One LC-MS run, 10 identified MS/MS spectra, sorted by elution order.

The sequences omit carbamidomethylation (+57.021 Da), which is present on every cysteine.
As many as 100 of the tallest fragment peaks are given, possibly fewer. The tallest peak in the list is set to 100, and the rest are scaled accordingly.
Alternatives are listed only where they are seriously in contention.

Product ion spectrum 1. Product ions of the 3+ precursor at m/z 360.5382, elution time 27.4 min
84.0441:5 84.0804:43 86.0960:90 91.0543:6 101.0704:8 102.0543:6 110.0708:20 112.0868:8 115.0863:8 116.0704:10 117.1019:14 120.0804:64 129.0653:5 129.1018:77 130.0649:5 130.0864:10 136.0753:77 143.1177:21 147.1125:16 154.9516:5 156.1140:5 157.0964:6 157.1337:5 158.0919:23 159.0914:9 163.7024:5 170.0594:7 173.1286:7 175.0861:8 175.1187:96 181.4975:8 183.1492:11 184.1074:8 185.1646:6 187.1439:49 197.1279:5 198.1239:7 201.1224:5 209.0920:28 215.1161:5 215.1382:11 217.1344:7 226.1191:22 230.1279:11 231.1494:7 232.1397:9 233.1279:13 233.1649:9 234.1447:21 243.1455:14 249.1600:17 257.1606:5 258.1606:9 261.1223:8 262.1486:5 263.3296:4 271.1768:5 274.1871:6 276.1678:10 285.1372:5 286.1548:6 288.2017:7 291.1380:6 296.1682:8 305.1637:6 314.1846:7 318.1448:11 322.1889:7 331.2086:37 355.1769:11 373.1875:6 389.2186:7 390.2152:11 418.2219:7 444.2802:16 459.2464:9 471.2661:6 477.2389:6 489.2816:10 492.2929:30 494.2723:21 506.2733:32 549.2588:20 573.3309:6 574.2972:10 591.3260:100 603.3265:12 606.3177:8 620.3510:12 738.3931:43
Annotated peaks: 175.1187 y1 | 274.1871 y2 | 331.2086 y3 | 494.2723 y4 | 591.3260 y5 | 296.1682 y5^2 | 738.3931 y6 | 489.2816 b4 | 158.0919 y1-NH3 | 257.1606 y2-NH3 | 314.1846 y3-NH3 | 574.2972 y5-NH3 | 471.2661 b4-H2O | 318.1448 internal PYG | 390.2152 internal NKF | 84.0804 imm K-NH3 | 112.0868 imm R-NH3 | 120.0804 imm F | 136.0753 imm Y
Proposed sequence: VNKFPYGVR
Chance of being right: 0.99

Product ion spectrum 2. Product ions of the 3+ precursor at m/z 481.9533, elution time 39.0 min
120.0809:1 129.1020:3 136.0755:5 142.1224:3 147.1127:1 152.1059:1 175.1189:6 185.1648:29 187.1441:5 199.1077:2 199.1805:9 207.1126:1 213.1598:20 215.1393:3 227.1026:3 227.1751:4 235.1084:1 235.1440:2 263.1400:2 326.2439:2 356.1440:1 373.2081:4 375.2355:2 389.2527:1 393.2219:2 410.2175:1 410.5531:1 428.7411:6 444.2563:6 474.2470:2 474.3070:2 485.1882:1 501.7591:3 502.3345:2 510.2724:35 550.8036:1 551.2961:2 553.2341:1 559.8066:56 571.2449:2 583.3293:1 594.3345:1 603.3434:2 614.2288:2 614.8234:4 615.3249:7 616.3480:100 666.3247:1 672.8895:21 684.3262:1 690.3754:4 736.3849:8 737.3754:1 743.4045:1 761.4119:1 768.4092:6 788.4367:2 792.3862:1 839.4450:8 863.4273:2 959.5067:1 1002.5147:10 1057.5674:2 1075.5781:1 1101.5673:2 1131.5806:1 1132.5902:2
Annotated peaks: 175.1189 y1 | 444.2563 y4 | 393.2219 y7^2 | 428.7411 y8^2 | 510.2724 y9^2 | 559.8066 y10^2 | 616.3480 y11^2 | 672.8895 y12^2 | 213.1598 b2 | 326.2439 b3 | 583.3293 y5-NH3 | 768.4092 y7-NH3 | 839.4450 y8-NH3 | 1002.5147 y9-NH3 | 501.7591 y9-NH3^2 | 550.8036 y10-H2O^2 | 551.2961 y10-NH3^2 | 185.1648 a2 | 199.1805 internal LI-CO | 207.1126 internal YA-CO | 227.1751 internal LI | 235.1084 internal YA | 235.1440 internal VY-CO | 263.1400 internal VY | 136.0755 imm Y
Proposed sequence: VLIVYAGQRPATR
Chance of being right: 0.99

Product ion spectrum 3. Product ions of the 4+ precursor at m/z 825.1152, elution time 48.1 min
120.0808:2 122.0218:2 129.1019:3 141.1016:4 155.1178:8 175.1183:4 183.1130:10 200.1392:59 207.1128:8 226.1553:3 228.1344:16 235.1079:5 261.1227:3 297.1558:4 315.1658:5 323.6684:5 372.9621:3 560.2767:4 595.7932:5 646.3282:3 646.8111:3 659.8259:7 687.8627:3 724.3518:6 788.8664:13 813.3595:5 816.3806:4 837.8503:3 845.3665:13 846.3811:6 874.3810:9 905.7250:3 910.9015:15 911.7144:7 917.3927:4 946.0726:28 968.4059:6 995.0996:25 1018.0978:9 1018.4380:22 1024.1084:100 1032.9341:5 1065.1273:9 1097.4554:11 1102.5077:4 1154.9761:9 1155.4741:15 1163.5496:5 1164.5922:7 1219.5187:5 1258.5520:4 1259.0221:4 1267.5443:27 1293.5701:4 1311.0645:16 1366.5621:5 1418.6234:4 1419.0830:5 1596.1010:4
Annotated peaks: 175.1183 y1 | 646.3282 y5 | 323.6684 y5^2 | 560.2767 y10^2 | 595.7932 y11^2 | 659.8259 y12^2 | 724.3518 y13^2 | 788.8664 y14^2 | 846.3811 y15^2 | 910.9015 y16^2 | 968.4059 y17^2 | 1032.9341 y18^2 | 1097.4554 y19^2 | 1154.9761 y20^2 | 1267.5443 y22^2 | 845.3665 y22^3 | 1311.0645 y23^2 | 874.3810 y23^3 | 1418.6234 y25^2 | 946.0726 y25^3 | 995.0996 y26^3 | 1024.1084 y27^3 | 228.1344 b2 | 315.1658 b3 | 1102.5077 y10-NH3 | 1258.5520 y22-H2O^2 | 1259.0221 y22-NH3^2 | 1366.5621 y24-NH3^2 | 297.1558 b3-H2O | 200.1392 a2 | 207.1128 internal SF-CO | 226.1553 internal PK | 235.1079 internal SF | 120.0808 imm F | 1155.4741 y20^2 iso1
Proposed sequence: NISFSQSPKDEEDEDEEQATSVGEGERER
Chance of being right: 0.99

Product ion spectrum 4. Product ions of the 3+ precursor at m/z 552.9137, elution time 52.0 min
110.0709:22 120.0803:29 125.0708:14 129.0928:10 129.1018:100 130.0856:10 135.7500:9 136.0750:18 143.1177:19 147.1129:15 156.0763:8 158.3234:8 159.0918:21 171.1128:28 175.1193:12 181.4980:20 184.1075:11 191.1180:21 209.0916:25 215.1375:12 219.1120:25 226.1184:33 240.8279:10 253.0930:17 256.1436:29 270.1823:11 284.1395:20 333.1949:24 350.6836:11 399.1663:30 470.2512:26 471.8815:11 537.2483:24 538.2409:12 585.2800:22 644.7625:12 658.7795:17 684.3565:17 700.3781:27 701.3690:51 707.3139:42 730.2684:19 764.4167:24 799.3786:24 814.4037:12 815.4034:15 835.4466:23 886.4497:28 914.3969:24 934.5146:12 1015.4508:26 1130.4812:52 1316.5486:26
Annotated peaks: 147.1129 y1 | 333.1949 y2 | 470.2512 y3 | 585.2800 y4 | 684.3565 y5 | 799.3786 y6 | 914.3969 y7 | 1015.4508 y8 | 1130.4812 y9 | 1316.5486 y10 | 658.7795 y10^2 | 707.3139 y11^2 | 129.1018 y1-H2O | 130.0856 y1-NH3 | 284.1395 y4-H2O^2 | 226.1184 b2-H2O | 399.1663 internal PWD | 538.2409 internal VDHW | 730.2684 internal PWDTDD | 110.0709 imm H | 159.0918 imm W
Proposed sequence: DKPWDTDDVDHWK
Chance of being right: 0.99

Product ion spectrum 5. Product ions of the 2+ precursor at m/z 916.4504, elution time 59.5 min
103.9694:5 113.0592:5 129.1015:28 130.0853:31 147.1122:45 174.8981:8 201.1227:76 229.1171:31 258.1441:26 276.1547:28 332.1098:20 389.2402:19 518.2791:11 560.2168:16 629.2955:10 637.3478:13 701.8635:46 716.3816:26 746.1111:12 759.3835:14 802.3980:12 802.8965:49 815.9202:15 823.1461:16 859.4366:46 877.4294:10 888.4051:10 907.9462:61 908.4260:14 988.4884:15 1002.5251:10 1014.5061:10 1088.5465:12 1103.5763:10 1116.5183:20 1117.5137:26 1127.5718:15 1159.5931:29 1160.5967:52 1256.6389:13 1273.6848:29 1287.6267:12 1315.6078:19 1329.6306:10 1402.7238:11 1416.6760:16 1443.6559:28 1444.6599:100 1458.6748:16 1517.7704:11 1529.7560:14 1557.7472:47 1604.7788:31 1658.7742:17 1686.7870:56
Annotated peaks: 147.1122 y1 | 276.1547 y2 | 389.2402 y3 | 518.2791 y4 | 716.3816 y6 | 1159.5931 y10 | 802.3980 y14^2 | 229.1171 b2 | 560.2168 b5 | 1116.5183 b10 | 1443.6559 b13 | 129.1015 y1-H2O | 130.0853 y1-NH3 | 258.1441 y2-H2O | 201.1227 a2 | 907.9462 precursor-NH3^2 | 332.1098 internal SDE | 1117.5137 b10 iso1
Proposed sequence: DISDELGTREPTELEK
Chance of being right: 0.99

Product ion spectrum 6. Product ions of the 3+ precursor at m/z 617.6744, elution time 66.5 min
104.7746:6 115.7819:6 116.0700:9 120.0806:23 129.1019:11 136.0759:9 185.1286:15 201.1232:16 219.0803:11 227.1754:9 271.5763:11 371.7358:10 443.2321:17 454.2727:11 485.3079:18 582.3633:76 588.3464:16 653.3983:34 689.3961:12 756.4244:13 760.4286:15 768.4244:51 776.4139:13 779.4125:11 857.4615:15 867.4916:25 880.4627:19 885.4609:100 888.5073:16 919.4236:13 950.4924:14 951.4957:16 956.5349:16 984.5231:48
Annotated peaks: 485.3079 y4 | 582.3633 y5 | 653.3983 y6 | 768.4244 y7 | 867.4916 y8 | 885.4609 b8 | 443.2321 b8^2 | 984.5231 b9 | 129.1019 y1-H2O | 857.4615 a8 | 956.5349 a9 | 120.0806 imm F
Proposed sequence: AQRPVFGEVVDAPPQLK
Chance of being right: 0.90

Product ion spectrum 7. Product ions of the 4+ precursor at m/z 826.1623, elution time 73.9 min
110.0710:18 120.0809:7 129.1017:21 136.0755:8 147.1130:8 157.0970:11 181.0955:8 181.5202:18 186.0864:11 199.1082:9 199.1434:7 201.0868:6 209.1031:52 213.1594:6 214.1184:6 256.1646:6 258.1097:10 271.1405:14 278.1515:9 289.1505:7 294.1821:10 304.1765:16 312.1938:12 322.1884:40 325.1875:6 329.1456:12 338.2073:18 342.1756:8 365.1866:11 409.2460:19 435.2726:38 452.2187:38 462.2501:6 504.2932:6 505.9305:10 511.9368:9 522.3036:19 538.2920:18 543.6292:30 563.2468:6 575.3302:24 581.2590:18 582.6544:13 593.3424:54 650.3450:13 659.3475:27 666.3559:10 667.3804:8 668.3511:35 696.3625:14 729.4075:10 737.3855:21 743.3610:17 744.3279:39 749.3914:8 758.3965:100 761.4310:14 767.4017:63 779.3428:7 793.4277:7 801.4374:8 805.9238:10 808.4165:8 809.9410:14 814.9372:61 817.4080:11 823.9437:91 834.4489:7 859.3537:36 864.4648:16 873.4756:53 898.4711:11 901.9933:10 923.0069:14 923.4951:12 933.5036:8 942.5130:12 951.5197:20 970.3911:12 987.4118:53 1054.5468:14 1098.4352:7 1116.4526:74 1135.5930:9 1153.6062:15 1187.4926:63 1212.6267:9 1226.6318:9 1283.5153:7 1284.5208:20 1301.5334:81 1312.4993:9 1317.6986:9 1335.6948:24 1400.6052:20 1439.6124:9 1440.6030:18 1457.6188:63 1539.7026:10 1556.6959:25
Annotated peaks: 147.1130 y1 | 278.1515 y2 | 365.1866 y3 | 452.2187 y4 | 581.2590 y5 | 744.3279 y6 | 859.3537 y7 | 987.4118 y8 | 1116.4526 y9 | 1187.4926 y10 | 1301.5334 y11 | 1400.6052 y12 | 1457.6188 y13 | 1556.6959 y14 | 209.1031 b2 | 322.1884 b3 | 435.2726 b4 | 522.3036 b5 | 593.3424 b6 | 761.4310 b8 | 1335.6948 b13 | 668.3511 b13^2 | 767.4017 b15^2 | 511.9368 b15^3 | 823.9437 b16^2 | 873.4756 b17^2 | 582.6544 b17^3 | 923.0069 b18^2 | 951.5197 b19^2 | 729.4075 b22^3 | 129.1017 y1-H2O | 563.2468 y5-H2O | 970.3911 y8-NH3 | 1098.4352 y9-H2O | 1283.5153 y11-H2O | 1439.6124 y13-H2O | 1440.6030 y13-NH3 | 304.1765 b3-H2O | 504.2932 b5-H2O | 575.3302 b6-H2O | 659.3475 b13-H2O^2 | 758.3965 b15-H2O^2 | 814.9372 b16-H2O^2 | 864.4648 b17-H2O^2 | 942.5130 b19-H2O^2 | 157.0970 internal VG | 186.0864 internal NA | 199.1082 internal TP | 199.1434 internal VV | 201.0868 internal AE | 213.1594 internal LV | 214.1184 internal VN | 256.1646 internal VVG | 258.1097 internal EQ | 271.1405 internal GVN | 294.1821 internal PTL-H2O | 312.1938 internal PTL | 329.1456 internal AEQ | 342.1756 internal GVNA | 110.0710 imm H | 136.0755 imm Y
Proposed sequence: HAIISAPAKDETTPTLVVGVNAEQDYESSMK
Chance of being right: 0.99

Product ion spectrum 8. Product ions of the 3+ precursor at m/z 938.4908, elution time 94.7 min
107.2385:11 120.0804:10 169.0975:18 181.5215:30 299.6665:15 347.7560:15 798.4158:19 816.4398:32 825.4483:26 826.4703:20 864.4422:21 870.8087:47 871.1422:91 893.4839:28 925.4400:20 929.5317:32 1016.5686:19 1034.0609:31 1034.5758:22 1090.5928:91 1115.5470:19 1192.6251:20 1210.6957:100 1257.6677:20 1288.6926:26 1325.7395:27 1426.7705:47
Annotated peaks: 816.4398 y6 | 929.5317 y7 | 1210.6957 y10 | 1325.7395 y11 | 1426.7705 y12 | 1090.5928 y21^2 | 1192.6251 y23^2 | 169.0975 internal PA | 120.0804 imm F
Proposed sequence: TAAGEGFPASLGGATVTDPAILWETPKR
Chance of being right: 0.90

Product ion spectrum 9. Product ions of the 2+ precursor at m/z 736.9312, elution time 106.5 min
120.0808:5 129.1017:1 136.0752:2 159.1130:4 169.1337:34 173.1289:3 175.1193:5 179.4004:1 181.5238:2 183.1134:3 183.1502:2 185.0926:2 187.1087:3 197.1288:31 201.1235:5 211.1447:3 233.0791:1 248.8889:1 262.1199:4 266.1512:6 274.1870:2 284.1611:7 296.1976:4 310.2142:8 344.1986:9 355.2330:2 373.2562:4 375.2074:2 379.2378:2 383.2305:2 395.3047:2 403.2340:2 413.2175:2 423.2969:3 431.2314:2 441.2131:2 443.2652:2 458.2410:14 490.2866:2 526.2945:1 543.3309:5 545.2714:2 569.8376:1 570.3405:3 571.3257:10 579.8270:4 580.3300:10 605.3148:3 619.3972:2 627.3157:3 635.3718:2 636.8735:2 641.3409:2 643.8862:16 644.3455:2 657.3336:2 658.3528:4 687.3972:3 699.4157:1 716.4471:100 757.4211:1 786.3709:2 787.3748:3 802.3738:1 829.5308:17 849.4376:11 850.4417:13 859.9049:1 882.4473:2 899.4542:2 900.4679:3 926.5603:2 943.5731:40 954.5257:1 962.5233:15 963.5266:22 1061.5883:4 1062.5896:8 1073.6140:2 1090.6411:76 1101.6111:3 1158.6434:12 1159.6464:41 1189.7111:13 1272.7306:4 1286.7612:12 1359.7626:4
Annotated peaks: 175.1193 y1 | 274.1870 y2 | 373.2562 y3 | 619.3972 y5 | 716.4471 y6 | 829.5308 y7 | 943.5731 y8 | 1090.6411 y9 | 1189.7111 y10 | 1286.7612 y11 | 643.8862 y11^2 | 687.3972 y12^2 | 187.1087 b2 | 284.1611 b3 | 383.2305 b4 | 644.3455 b6 | 757.4211 b7 | 699.4157 y6-NH3 | 1073.6140 y9-NH3 | 635.3718 y11-NH3^2 | 266.1512 b3-H2O | 627.3157 b6-NH3 | 159.1130 a2 | 355.2330 a4 | 169.1337 internal PV-CO | 183.1502 internal IP-CO | 185.0926 internal SP | 197.1288 internal PV | 211.1447 internal IP | 262.1199 internal FN | 344.1986 internal PVF | 431.2314 internal SPVF | 443.2652 internal PFVV | 458.2410 internal PVFN | 571.3257 internal PVFNI | 120.0808 imm F
Proposed sequence: VSPVFNIPFVVVR
Chance of being right: 0.90

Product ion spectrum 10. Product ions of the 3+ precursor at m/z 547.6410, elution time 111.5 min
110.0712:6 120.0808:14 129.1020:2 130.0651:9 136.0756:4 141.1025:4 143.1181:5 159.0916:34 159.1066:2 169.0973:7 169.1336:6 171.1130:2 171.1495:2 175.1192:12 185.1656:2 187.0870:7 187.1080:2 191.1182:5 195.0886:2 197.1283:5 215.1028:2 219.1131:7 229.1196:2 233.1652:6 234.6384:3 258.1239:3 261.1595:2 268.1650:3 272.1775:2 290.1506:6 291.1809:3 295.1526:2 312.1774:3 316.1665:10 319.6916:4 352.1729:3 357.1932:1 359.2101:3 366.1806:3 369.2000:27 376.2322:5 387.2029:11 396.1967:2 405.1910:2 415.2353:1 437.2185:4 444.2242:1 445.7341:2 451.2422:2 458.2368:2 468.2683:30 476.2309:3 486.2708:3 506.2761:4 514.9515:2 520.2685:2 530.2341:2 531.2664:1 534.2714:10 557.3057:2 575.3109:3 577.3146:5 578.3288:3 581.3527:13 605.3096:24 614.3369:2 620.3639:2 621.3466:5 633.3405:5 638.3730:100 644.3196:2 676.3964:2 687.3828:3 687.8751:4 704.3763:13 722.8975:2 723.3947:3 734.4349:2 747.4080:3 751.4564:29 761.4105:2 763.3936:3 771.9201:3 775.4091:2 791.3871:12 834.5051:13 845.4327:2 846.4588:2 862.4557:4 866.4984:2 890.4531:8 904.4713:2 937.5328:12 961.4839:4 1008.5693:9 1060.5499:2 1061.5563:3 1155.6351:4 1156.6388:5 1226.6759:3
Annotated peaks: 175.1192 y1 | 312.1774 y2 | 369.2000 y3 | 468.2683 y4 | 234.6384 y4^2 | 581.3527 y5 | 291.1809 y5^2 | 638.3730 y6 | 319.6916 y6^2 | 751.4564 y7 | 376.2322 y7^2 | 937.5328 y8 | 1008.5693 y9 | 1155.6351 y10 | 578.3288 y10^2 | 1226.6759 y11 | 687.3828 y12^2 | 722.8975 y13^2 | 197.1283 b2 | 268.1650 b3 | 415.2353 b4 | 486.2708 b5 | 633.3405 b6 | 704.3763 b7 | 890.4531 b8 | 1060.5499 b10 | 295.1526 y2-NH3 | 352.1729 y3-NH3 | 451.2422 y4-NH3 | 621.3466 y6-NH3 | 734.4349 y7-NH3 | 169.1336 a2 | 862.4557 a8 | 141.1025 internal PA-CO | 143.1181 internal LG-CO | 169.0973 internal PA | 171.1130 internal LG | 191.1182 internal AF-CO | 195.0886 internal GH | 219.1131 internal AF | 258.1239 internal AW | 290.1506 internal AFA | 316.1665 internal PAF | 357.1932 internal WLG | 366.1806 internal FAF | 387.2029 internal PAFA | 405.1910 internal FAW | 437.2185 internal AFAF | 476.2309 internal AFAW | 534.2714 internal PAFAF | 605.3096 internal PAFAFA | 110.0712 imm H | 120.0808 imm F | 159.0916 imm W | 723.3947 y13^2 iso1 | 1061.5563 b10 iso1 | 1156.6388 y10 iso1
Proposed sequence: VPAFAFAWLGLVGHR
Chance of being right: 0.99

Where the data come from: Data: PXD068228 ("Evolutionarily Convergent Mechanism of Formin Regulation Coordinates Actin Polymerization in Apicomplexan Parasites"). Sample source (organism): Toxoplasma gondii ME49. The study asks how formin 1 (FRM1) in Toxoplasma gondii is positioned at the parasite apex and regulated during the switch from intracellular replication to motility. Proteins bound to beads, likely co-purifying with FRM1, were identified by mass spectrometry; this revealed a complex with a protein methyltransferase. The sample: strain: ME49; extract: in-gel tryptic digest. Proteins were proteolysed with trypsin. Note that the instrument was Orbitrap Eclipse.